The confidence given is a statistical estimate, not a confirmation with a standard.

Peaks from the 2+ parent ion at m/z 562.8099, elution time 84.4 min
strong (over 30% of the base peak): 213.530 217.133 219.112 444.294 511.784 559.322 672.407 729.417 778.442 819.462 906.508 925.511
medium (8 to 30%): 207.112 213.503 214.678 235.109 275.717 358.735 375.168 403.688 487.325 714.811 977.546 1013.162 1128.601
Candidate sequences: {"FASFIDK(+42.01)VR": "99%"}
Mods: acetylation on K7 | Chemical formula: C53H81N13O14 | Error: +2.4 ppm | Matched intensity: 49% | Bonds covered: 5 of 8 | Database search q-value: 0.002 | Neutral mass: 1123.605 Da | Residues the ladder does not order: S3-F4, K7-R9
Assignments: 559.322 -> y4, 672.407 -> y5, 906.508 -> y7, 219.112 -> b2, 444.294 -> y3, 977.546 -> y8, 207.112 -> int. SF-CO, 235.109 -> int. SF

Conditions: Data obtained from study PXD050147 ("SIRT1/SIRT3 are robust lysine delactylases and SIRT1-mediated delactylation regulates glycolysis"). Biological source: Homo sapiens. The study asks whether the sirtuins SIRT1 and SIRT3 remove lysine lactylation (Kla) and which proteins they target. Proteins from wild-type, SIRT1 knockout and SIRT3 knockout HepG2 cells were digested, and lactylated or acetylated peptides were enriched with pan-specific antibodies and quantified. Conditions of this sample: strain: HepG2; material: cells; health: hepatoblastoma; genotype: wild type; extract: lysine acetylation peptide enrichment (pan anti-Kac). The peptides come from proteins digested with trypsin. Spectra were acquired by HCD fragmentation; the instrument was Q Exactive HF.